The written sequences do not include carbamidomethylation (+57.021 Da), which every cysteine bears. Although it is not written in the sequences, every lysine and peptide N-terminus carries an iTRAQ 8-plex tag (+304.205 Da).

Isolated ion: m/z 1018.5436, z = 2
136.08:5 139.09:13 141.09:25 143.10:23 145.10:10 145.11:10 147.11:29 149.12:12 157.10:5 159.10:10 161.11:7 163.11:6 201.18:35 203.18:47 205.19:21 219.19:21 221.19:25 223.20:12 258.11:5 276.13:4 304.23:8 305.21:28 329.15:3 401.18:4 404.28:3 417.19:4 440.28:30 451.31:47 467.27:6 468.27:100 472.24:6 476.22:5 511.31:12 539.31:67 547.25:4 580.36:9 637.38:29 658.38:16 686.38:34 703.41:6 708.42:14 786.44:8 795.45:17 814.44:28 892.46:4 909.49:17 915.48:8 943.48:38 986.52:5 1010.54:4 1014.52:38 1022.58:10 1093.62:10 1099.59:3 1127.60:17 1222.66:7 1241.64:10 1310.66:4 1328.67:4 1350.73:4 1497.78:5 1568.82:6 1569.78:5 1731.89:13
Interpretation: YAFQEALNSAGEK (0.99)
Elemental formula: C77[13C]14H142N22[15N]2O28
Calculated mass: 2035.0836 Da
Bonds covered: 12 of 12
Fragment annotation:
  451.31 y1
  580.36 y2
  637.38 y3
  708.42 y4
  795.45 y5
  909.49 y6
  1022.58 y7
  1093.62 y8
  1222.66 y9
  1350.73 y10
  1497.78 y11
  1568.82 y12
  468.27 b1
  539.31 b2
  686.38 b3
  814.44 b4
  943.48 b5
  1014.52 b6
  1127.60 b7
  1241.64 b8
  1328.67 b9
  892.46 y6-17
  1310.66 b9-18
  440.28 a1
  511.31 a2
  658.38 a3
  786.44 a4
  915.48 a5
  986.52 a6
  258.11 int(QE)
  276.13 int(FQ)
  329.15 int(QEA)
  476.22 int(AFQE)
  136.08 imm Y

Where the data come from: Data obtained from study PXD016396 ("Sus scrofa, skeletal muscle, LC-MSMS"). The sample was sourced from Sus scrofa domesticus. The protease used was trypsin. MS2 spectra: HCD, acquired on Orbitrap Fusion.